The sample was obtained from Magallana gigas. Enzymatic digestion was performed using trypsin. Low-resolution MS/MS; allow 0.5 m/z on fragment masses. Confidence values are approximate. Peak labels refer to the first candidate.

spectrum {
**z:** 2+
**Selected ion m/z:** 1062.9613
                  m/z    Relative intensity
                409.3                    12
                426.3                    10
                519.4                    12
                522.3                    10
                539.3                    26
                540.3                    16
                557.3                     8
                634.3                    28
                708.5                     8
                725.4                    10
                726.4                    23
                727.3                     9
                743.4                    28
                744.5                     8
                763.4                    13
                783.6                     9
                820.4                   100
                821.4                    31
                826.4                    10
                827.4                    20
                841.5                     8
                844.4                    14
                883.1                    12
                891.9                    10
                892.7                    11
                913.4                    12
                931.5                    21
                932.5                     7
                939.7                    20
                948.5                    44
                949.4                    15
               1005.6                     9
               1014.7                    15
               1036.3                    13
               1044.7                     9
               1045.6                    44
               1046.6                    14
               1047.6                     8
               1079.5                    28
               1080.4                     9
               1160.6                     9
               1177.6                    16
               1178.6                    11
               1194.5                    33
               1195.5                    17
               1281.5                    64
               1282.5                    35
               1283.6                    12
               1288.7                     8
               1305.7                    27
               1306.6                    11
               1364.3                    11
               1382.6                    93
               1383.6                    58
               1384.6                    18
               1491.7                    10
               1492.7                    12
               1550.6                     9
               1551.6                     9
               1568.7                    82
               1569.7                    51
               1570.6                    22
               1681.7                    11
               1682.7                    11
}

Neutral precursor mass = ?
2123.908 Da, obtained as 2 × (m/z − 1.00728).

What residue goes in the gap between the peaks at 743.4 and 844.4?
Taking the difference yields 101.0, in agreement with threonine (T), residue mass 101.0.

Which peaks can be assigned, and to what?
519.4 -> y4, 634.3 -> y5 +D, 763.4 -> y6 +E, 820.4 -> y7 +G, 948.5 -> y8 +Q, 1079.5 -> y9 +M, 1194.5 -> y10 +D, 1281.5 -> y11 +S, 1382.6 -> y12 +T, 1568.7 -> y13 +W, 1681.7 -> y14 +L, 841.5 -> y14++, 891.9 -> y15++ +T, 1005.6 -> y17++ +NL, 557.3 -> b5, 743.4 -> b6 +W, 844.4 -> b7 +T, 931.5 -> b8 +S, 1177.6 -> b10 +DM, 1305.7 -> b11 +Q, 1491.7 -> b13 +GE, 1550.6 -> y13-H2O, 883.1 -> y15-H2O++, 426.3 -> b4-H2O, 539.3 -> b5-H2O, 725.4 -> b6-H2O, 726.4 -> b6-NH3, 826.4 -> b7-H2O, 827.4 -> b7-NH3, 913.4 -> b8-H2O, 1160.6 -> b10-NH3, 1288.7 -> b11-NH3, 727.3 -> b6-NH3 iso1, 744.5 -> b6 iso1, 821.4 -> y7 iso1, 932.5 -> b8 iso1, 949.4 -> y8 iso1, 1080.4 -> y9 iso1, 1178.6 -> b10 iso1, 1195.5 -> y10 iso1, 1282.5 -> y11 iso1, 1306.6 -> b11 iso1, 1383.6 -> y12 iso1, 1569.7 -> y13 iso1, 1682.7 -> y14 iso1

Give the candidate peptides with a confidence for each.
DNLTLWTSDMQGEDSEQR (prob. 99%)